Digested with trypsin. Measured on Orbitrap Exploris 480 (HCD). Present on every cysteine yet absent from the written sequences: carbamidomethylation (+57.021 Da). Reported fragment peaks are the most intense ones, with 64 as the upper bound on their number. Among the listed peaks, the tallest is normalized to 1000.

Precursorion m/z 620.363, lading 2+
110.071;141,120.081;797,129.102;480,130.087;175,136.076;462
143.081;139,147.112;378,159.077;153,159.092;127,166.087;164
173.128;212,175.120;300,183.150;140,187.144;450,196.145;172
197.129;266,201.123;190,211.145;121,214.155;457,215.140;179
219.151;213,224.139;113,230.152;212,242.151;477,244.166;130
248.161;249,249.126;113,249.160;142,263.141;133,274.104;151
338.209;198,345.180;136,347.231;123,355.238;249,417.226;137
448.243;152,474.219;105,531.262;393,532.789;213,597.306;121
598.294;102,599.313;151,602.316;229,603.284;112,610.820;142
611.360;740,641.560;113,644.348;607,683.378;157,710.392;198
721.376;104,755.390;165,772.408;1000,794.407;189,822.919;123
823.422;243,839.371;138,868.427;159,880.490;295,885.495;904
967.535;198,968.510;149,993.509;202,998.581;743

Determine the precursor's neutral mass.
Neutral mass = 2 × (m/z − 1.00728) = 1238.711 Da.

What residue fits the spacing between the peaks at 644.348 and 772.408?
A gap of 128.060 fits glutamine (Q), residue mass 128.059.

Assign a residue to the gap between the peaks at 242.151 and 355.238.
The gap comes to 113.087. The residue that fits is leucine or isoleucine (L/I), residue mass 113.084.

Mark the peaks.
175.120: y1
417.226: y3
531.262: y4
644.348: y5
772.408: y6
885.495: y7
998.581: y8
242.151: b2
355.238: b3
755.390: y6-NH3
224.139: b2-H2O
338.209: b3-NH3
214.155: a2
611.360: precursor-H2O++

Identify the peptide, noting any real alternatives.
QLLLQLNNQR - 99%

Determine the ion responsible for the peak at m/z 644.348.
Identity of m/z 644.348: y5 - the last 5 residues (LNNQR), charge 1+.

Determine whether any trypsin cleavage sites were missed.
No.

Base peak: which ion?
At m/z 772.408: y6, corresponding to the last 6 residues (QLNNQR), charge 1+.